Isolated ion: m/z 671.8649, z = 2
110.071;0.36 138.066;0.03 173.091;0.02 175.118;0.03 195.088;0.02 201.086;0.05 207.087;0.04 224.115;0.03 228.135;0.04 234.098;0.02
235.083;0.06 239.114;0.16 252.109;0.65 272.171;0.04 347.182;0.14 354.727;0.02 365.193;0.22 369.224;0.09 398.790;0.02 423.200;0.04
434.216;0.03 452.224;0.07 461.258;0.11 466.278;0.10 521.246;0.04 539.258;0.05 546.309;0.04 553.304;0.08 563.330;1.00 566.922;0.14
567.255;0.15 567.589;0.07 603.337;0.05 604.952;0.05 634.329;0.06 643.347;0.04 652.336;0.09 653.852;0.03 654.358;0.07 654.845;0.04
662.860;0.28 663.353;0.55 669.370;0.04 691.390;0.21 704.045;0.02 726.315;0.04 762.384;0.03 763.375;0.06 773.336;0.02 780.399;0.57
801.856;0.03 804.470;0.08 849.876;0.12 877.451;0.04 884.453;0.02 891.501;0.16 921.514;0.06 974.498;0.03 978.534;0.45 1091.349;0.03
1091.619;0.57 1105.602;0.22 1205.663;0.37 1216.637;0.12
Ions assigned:
y1 +R: 175.118
y2 +P: 272.171
y3 +P: 369.224
y4 +P: 466.278
y5 +P: 563.330
y6 +Q: 691.390
y7 +L: 804.470
y8 +S: 891.501
y9 +S: 978.534
y10 +L: 1091.619
y10++: 546.309
y11 +N: 1205.663
y11++: 603.337
b2 +HN: 252.109
b3 +L: 365.193
b4 +S: 452.224
b5 +S: 539.258
b6 +L: 652.336
b7 +Q: 780.399
b8 +P: 877.451
b9 +P: 974.498
b2-H2O: 234.098
b2-NH3: 235.083
b3-H2O: 347.182
b4-H2O: 434.216
b5-H2O: 521.246
b6-H2O: 634.329
b7-H2O: 762.384
b7-NH3: 763.375
a2: 224.115
parent-H2O++: 662.860
parent-NH3++: 663.353
int NL: 228.135
imm. H: 110.071
Possible peptides: {"HNLSSLQPPPPR": "confident, 99%"}
PTMs: none
Formula: C59H95N19O17
Theoretical neutral mass: 1341.7153 Da
Matched intensity: 78%
Order not fixed by the main ion series: none

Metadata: The sample: run type: standard. Frag. method: HCD. Sample: chemically synthesised peptides.